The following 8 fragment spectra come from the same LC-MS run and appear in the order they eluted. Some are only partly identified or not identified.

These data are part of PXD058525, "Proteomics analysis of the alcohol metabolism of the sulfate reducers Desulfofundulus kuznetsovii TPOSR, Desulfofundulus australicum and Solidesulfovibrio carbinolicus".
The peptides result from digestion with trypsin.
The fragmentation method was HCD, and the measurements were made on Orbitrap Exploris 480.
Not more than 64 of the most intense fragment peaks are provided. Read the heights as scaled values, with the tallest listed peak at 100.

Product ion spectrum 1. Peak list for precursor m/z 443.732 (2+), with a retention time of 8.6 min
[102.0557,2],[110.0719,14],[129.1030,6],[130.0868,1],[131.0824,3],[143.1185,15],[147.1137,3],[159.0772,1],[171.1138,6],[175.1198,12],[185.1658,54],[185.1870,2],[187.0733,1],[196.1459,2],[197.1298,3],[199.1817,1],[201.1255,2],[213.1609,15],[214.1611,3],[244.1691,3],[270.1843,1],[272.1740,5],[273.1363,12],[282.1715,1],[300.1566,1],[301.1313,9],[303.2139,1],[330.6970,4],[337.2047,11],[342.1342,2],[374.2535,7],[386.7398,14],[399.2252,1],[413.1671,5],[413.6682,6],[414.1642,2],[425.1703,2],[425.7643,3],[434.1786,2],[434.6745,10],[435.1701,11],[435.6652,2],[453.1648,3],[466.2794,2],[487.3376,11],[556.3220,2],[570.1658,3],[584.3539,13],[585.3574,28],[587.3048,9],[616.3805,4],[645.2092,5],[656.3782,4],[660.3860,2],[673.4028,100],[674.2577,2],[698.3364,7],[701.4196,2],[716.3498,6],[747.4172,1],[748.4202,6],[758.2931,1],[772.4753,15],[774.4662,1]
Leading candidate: AVEPDEVK - 0.90
Mods: none | Bonds covered: 3 of 7
Ions assigned:
[102.0557,2] E immonium,[110.0719,14] ?,[129.1030,6] y1-H2O,[130.0868,1] y1-NH3,[131.0824,3] ?,[143.1185,15] a2,[147.1137,3] y1,[159.0772,1] ?,[171.1138,6] b2,[175.1198,12] ?,[185.1658,54] ?,[185.1870,2] ?,[187.0733,1] ?,[196.1459,2] ?,[197.1298,3] ?,[199.1817,1] ?,[201.1255,2] ?,[213.1609,15] ?,[214.1611,3] ?,[244.1691,3] ?,[270.1843,1] ?,[272.1740,5] ?,[273.1363,12] ?,[282.1715,1] ?,[300.1566,1] b3,[301.1313,9] ?,[303.2139,1] ?,[330.6970,4] ?,[337.2047,11] ?,[342.1342,2] ?,[374.2535,7] ?,[386.7398,14] ?,[399.2252,1] ?,[413.1671,5] ?,[413.6682,6] ?,[414.1642,2] ?,[425.1703,2] ?,[425.7643,3] ?,[434.1786,2] ?,[434.6745,10] ?,[435.1701,11] ?,[435.6652,2] ?,[453.1648,3] ?,[466.2794,2] ?,[487.3376,11] ?,[556.3220,2] ?,[570.1658,3] ?,[584.3539,13] ?,[585.3574,28] ?,[587.3048,9] y5,[616.3805,4] ?,[645.2092,5] ?,[656.3782,4] ?,[660.3860,2] ?,[673.4028,100] ?,[674.2577,2] ?,[698.3364,7] y6-H2O,[701.4196,2] ?,[716.3498,6] y6,[747.4172,1] ?,[748.4202,6] ?,[758.2931,1] ?,[772.4753,15] ?,[774.4662,1] ?
Another precursor seems to contribute: LVGEIAKR (2+), giving y1 175.1198, b2 213.1609, b3 270.1843, y2 303.2139, y3 374.2535, b4 399.2252, y4 487.3376, y5 616.3805, y6 673.4028, y7 772.4753

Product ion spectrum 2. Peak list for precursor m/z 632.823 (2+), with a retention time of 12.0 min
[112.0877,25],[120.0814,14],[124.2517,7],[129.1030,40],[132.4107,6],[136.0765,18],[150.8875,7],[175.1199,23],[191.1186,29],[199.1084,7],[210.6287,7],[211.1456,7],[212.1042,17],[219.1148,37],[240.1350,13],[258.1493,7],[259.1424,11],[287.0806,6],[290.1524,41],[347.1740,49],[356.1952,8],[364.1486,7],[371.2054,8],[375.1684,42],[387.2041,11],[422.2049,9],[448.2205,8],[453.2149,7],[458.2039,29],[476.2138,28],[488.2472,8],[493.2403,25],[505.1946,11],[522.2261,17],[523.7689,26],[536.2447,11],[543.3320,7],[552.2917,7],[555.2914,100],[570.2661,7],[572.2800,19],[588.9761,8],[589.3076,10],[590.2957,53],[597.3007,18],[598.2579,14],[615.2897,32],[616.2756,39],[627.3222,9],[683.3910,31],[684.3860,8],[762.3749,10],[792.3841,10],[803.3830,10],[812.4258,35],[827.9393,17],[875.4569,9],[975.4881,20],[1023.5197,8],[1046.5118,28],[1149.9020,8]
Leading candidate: AFAYEKPAPDR - 0.99
Mods: none | Bonds covered: 9 of 10
Ions assigned:
[112.0877,25] R-NH3 immonium,[120.0814,14] F immonium,[124.2517,7] ?,[129.1030,40] ?,[132.4107,6] ?,[136.0765,18] Y immonium,[150.8875,7] ?,[175.1199,23] y1,[191.1186,29] a2,[199.1084,7] ?,[210.6287,7] ?,[211.1456,7] ?,[212.1042,17] ?,[219.1148,37] b2,[240.1350,13] ?,[258.1493,7] ?,[259.1424,11] ?,[287.0806,6] ?,[290.1524,41] b3,[347.1740,49] ?,[356.1952,8] ?,[364.1486,7] internal AYE,[371.2054,8] ?,[375.1684,42] ?,[387.2041,11] y3,[422.2049,9] ?,[448.2205,8] ?,[453.2149,7] b4,[458.2039,29] ?,[476.2138,28] ?,[488.2472,8] b9^2,[493.2403,25] ?,[505.1946,11] ?,[522.2261,17] ?,[523.7689,26] y9^2,[536.2447,11] ?,[543.3320,7] ?,[552.2917,7] ?,[555.2914,100] y5,[570.2661,7] ?,[572.2800,19] ?,[588.9761,8] ?,[589.3076,10] ?,[590.2957,53] ?,[597.3007,18] y10^2,[598.2579,14] ?,[615.2897,32] ?,[616.2756,39] ?,[627.3222,9] ?,[683.3910,31] y6,[684.3860,8] ?,[762.3749,10] ?,[792.3841,10] ?,[803.3830,10] ?,[812.4258,35] y7,[827.9393,17] ?,[875.4569,9] ?,[975.4881,20] b9,[1023.5197,8] ?,[1046.5118,28] y9,[1149.9020,8] ?

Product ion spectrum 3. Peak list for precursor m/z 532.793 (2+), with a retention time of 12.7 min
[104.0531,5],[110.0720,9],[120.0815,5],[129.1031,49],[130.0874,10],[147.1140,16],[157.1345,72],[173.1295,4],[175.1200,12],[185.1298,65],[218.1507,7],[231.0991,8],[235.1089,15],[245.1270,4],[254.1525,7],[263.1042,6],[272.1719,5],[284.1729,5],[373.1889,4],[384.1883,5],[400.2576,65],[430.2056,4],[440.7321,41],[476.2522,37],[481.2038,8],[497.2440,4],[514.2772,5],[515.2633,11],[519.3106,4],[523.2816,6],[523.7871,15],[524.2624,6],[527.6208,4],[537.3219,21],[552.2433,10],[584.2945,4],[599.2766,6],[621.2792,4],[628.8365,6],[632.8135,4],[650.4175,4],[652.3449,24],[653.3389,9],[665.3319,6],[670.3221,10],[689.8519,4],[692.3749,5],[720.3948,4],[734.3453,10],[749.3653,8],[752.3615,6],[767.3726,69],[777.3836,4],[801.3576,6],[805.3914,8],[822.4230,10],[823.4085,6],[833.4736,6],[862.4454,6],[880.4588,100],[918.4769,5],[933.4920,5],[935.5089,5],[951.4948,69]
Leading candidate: IALDDHPGVK - 0.99
Mods: none | Bonds covered: 7 of 9
Ions assigned:
[104.0531,5] ?,[110.0720,9] H immonium,[120.0815,5] ?,[129.1031,49] y1-H2O,[130.0874,10] y1-NH3,[147.1140,16] y1,[157.1345,72] a2,[173.1295,4] ?,[175.1200,12] ?,[185.1298,65] b2,[218.1507,7] ?,[231.0991,8] ?,[235.1089,15] ?,[245.1270,4] ?,[254.1525,7] internal PGV,[263.1042,6] ?,[272.1719,5] ?,[284.1729,5] ?,[373.1889,4] ?,[384.1883,5] y7^2,[400.2576,65] y4,[430.2056,4] ?,[440.7321,41] y8^2,[476.2522,37] y9^2,[481.2038,8] internal LDDH,[497.2440,4] ?,[514.2772,5] ?,[515.2633,11] ?,[519.3106,4] ?,[523.2816,6] ?,[523.7871,15] precursor-H2O^2,[524.2624,6] ?,[527.6208,4] ?,[537.3219,21] y5,[552.2433,10] ?,[584.2945,4] ?,[599.2766,6] ?,[621.2792,4] ?,[628.8365,6] ?,[632.8135,4] ?,[650.4175,4] ?,[652.3449,24] y6,[653.3389,9] ?,[665.3319,6] b6,[670.3221,10] ?,[689.8519,4] ?,[692.3749,5] ?,[720.3948,4] ?,[734.3453,10] ?,[749.3653,8] y7-H2O,[752.3615,6] ?,[767.3726,69] y7,[777.3836,4] ?,[801.3576,6] ?,[805.3914,8] ?,[822.4230,10] ?,[823.4085,6] ?,[833.4736,6] ?,[862.4454,6] y8-H2O,[880.4588,100] y8,[918.4769,5] b9,[933.4920,5] y9-H2O,[935.5089,5] ?,[951.4948,69] y9

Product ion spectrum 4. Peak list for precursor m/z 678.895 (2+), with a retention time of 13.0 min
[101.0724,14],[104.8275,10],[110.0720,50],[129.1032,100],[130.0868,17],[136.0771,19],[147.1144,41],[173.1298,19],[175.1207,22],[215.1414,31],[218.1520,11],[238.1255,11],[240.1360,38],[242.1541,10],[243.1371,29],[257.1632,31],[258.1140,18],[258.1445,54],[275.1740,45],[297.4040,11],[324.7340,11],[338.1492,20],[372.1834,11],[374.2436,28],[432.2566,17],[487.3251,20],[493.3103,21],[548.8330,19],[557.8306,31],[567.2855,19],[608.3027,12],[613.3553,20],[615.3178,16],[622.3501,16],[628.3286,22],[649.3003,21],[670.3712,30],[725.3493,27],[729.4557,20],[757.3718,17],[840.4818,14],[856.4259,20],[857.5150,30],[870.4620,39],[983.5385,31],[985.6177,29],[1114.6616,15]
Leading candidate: LEEKQELIVQK - 0.99
Mods: none | Bonds covered: 10 of 10
Ions assigned:
[101.0724,14] Q immonium,[104.8275,10] ?,[110.0720,50] ?,[129.1032,100] y1-H2O,[130.0868,17] y1-NH3,[136.0771,19] ?,[147.1144,41] y1,[173.1298,19] ?,[175.1207,22] ?,[215.1414,31] a2,[218.1520,11] ?,[238.1255,11] ?,[240.1360,38] ?,[242.1541,10] ?,[243.1371,29] b2,[257.1632,31] y2-H2O,[258.1140,18] ?,[258.1445,54] y2-NH3,[275.1740,45] y2,[297.4040,11] ?,[324.7340,11] ?,[338.1492,20] ?,[372.1834,11] b3,[374.2436,28] y3,[432.2566,17] ?,[487.3251,20] y4,[493.3103,21] y8^2,[548.8330,19] y9-H2O^2,[557.8306,31] y9^2,[567.2855,19] ?,[608.3027,12] ?,[613.3553,20] y10-H2O^2,[615.3178,16] ?,[622.3501,16] y10^2,[628.3286,22] b5,[649.3003,21] ?,[670.3712,30] precursor-NH3^2,[725.3493,27] ?,[729.4557,20] y6,[757.3718,17] b6,[840.4818,14] y7-NH3,[856.4259,20] ?,[857.5150,30] y7,[870.4620,39] b7,[983.5385,31] b8,[985.6177,29] y8,[1114.6616,15] y9

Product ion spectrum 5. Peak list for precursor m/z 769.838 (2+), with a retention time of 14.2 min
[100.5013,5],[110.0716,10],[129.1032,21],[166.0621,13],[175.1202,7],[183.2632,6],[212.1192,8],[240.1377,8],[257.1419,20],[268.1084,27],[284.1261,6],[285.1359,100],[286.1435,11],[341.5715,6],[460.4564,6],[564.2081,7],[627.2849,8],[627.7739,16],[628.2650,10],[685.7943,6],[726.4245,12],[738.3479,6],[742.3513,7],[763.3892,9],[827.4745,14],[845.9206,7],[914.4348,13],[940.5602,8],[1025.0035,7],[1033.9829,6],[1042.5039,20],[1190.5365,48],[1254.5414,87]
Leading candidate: FHPGETAGDM(ox)DFAK - 0.60
Ions assigned:
[100.5013,5] ?,[110.0716,10] H immonium,[129.1032,21] y1-H2O,[166.0621,13] ?,[175.1202,7] ?,[183.2632,6] ?,[212.1192,8] ?,[240.1377,8] ?,[257.1419,20] a2,[268.1084,27] ?,[284.1261,6] internal PGE,[285.1359,100] b2,[286.1435,11] ?,[341.5715,6] ?,[460.4564,6] ?,[564.2081,7] ?,[627.2849,8] y5,[627.7739,16] y12^2,[628.2650,10] ?,[685.7943,6] ?,[726.4245,12] ?,[738.3479,6] ?,[742.3513,7] ?,[763.3892,9] ?,[827.4745,14] ?,[845.9206,7] ?,[914.4348,13] ?,[940.5602,8] ?,[1025.0035,7] ?,[1033.9829,6] ?,[1042.5039,20] ?,[1190.5365,48] y12-CH4SO,[1254.5414,87] y12

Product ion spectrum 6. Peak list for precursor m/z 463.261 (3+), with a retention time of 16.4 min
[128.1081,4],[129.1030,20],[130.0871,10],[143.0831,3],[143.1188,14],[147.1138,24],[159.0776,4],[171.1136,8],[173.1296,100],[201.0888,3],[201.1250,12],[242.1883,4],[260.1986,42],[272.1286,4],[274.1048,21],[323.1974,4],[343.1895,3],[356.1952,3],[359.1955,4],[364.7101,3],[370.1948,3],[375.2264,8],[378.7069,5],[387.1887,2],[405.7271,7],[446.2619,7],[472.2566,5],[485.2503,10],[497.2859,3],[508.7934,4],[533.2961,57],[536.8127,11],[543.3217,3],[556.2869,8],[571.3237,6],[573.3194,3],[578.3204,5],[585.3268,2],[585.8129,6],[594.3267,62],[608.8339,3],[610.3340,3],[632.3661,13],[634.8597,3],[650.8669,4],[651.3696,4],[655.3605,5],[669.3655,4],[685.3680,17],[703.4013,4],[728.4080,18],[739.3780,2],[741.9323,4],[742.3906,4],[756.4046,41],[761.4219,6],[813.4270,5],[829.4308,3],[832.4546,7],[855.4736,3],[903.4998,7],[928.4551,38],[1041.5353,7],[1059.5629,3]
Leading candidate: SIDRVNAVSADLK - 0.99
Mods: none | Bonds covered: 12 of 12
Ions assigned:
[128.1081,4] ?,[129.1030,20] y1-H2O,[130.0871,10] y1-NH3,[143.0831,3] ?,[143.1188,14] internal AV-CO,[147.1138,24] y1,[159.0776,4] internal SA,[171.1136,8] internal AV,[173.1296,100] a2,[201.0888,3] ?,[201.1250,12] b2,[242.1883,4] y2-H2O,[260.1986,42] y2,[272.1286,4] ?,[274.1048,21] internal SAD,[323.1974,4] ?,[343.1895,3] b6^2,[356.1952,3] ?,[359.1955,4] ?,[364.7101,3] ?,[370.1948,3] b7-NH3^2,[375.2264,8] y3,[378.7069,5] b7^2,[387.1887,2] internal SADL,[405.7271,7] ?,[446.2619,7] y4,[472.2566,5] b4,[485.2503,10] internal DRVN,[497.2859,3] ?,[508.7934,4] ?,[533.2961,57] y5,[536.8127,11] y10^2,[543.3217,3] ?,[556.2869,8] ?,[571.3237,6] b5,[573.3194,3] ?,[578.3204,5] ?,[585.3268,2] y11-H2O^2,[585.8129,6] y11-NH3^2,[594.3267,62] y11^2,[608.8339,3] ?,[610.3340,3] ?,[632.3661,13] y6,[634.8597,3] ?,[650.8669,4] y12^2,[651.3696,4] y12^2 iso1,[655.3605,5] ?,[669.3655,4] ?,[685.3680,17] b6,[703.4013,4] y7,[728.4080,18] a7,[739.3780,2] b7-NH3,[741.9323,4] ?,[742.3906,4] ?,[756.4046,41] b7,[761.4219,6] ?,[813.4270,5] ?,[829.4308,3] ?,[832.4546,7] ?,[855.4736,3] b8,[903.4998,7] ?,[928.4551,38] ?,[1041.5353,7] ?,[1059.5629,3] ?

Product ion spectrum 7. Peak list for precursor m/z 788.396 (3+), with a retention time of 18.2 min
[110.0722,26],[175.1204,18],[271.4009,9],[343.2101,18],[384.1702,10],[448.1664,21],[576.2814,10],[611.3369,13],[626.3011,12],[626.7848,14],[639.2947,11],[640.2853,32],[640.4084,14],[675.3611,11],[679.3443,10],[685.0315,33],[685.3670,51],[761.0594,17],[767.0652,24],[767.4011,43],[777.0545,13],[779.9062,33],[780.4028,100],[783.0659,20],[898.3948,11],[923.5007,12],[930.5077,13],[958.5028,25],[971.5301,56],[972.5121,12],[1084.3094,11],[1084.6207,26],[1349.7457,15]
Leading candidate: M(ox)YHGTAHTVGAHIDTDAIIPAR - 0.90
Mods: oxidation on M1 | Bonds covered: 9 of 21
Ions assigned:
[110.0722,26] H immonium,[175.1204,18] y1,[271.4009,9] ?,[343.2101,18] y3,[384.1702,10] b3-CH4SO,[448.1664,21] b3,[576.2814,10] ?,[611.3369,13] y11^2,[626.3011,12] ?,[626.7848,14] ?,[639.2947,11] ?,[640.2853,32] b12^2,[640.4084,14] y6,[675.3611,11] y13^2,[679.3443,10] ?,[685.0315,33] y20^3,[685.3670,51] y20^3 iso1,[761.0594,17] ?,[767.0652,24] precursor-CH4SO^3,[767.4011,43] precursor-CH4SO^3 iso1,[777.0545,13] ?,[779.9062,33] ?,[780.4028,100] ?,[783.0659,20] ?,[898.3948,11] ?,[923.5007,12] ?,[930.5077,13] ?,[958.5028,25] y19^2,[971.5301,56] y9,[972.5121,12] ?,[1084.3094,11] ?,[1084.6207,26] y10,[1349.7457,15] ?

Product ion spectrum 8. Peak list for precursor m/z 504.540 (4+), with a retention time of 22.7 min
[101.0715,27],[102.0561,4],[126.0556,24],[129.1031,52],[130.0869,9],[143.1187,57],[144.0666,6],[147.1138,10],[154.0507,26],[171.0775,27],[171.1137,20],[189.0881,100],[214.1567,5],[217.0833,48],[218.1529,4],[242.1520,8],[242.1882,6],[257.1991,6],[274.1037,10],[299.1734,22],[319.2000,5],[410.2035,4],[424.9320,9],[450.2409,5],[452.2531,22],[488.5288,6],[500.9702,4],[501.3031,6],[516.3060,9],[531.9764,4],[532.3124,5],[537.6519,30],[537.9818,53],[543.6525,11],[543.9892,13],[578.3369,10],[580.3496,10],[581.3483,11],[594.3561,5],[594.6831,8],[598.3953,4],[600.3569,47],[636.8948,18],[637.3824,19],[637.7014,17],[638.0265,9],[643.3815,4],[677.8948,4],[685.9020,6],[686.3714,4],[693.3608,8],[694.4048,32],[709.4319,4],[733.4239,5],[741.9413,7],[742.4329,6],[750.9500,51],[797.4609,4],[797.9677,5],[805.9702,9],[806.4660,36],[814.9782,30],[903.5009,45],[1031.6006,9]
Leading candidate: SEGLQLDLKKPLDKMTAK - 0.99
Mods: none | Bonds covered: 15 of 17
Ions assigned:
[101.0715,27] Q immonium,[102.0561,4] E immonium,[126.0556,24] ?,[129.1031,52] y1-H2O,[130.0869,9] y1-NH3,[143.1187,57] internal GL-CO,[144.0666,6] ?,[147.1138,10] y1,[154.0507,26] ?,[171.0775,27] ?,[171.1137,20] internal GL,[189.0881,100] a2,[214.1567,5] internal LQ-CO,[217.0833,48] b2,[218.1529,4] y2,[242.1520,8] internal LQ,[242.1882,6] internal LK,[257.1991,6] internal KK,[274.1037,10] b3,[299.1734,22] internal GLQ,[319.2000,5] y3,[410.2035,4] ?,[424.9320,9] y11^3,[450.2409,5] y4,[452.2531,22] y8^2,[488.5288,6] ?,[500.9702,4] y13^3,[501.3031,6] y13^3 iso1,[516.3060,9] y9^2,[531.9764,4] ?,[532.3124,5] ?,[537.6519,30] ?,[537.9818,53] ?,[543.6525,11] y14^3,[543.9892,13] y14^3 iso1,[578.3369,10] y5,[580.3496,10] y10^2,[581.3483,11] y15^3,[594.3561,5] ?,[594.6831,8] ?,[598.3953,4] ?,[600.3569,47] y16^3,[636.8948,18] y11^2,[637.3824,19] ?,[637.7014,17] ?,[638.0265,9] ?,[643.3815,4] ?,[677.8948,4] ?,[685.9020,6] y12-NH3^2,[686.3714,4] ?,[693.3608,8] y6,[694.4048,32] y12^2,[709.4319,4] ?,[733.4239,5] ?,[741.9413,7] y13-H2O^2,[742.4329,6] y13-NH3^2,[750.9500,51] y13^2,[797.4609,4] ?,[797.9677,5] ?,[805.9702,9] y14-H2O^2,[806.4660,36] y14-NH3^2,[814.9782,30] y14^2,[903.5009,45] y8,[1031.6006,9] y9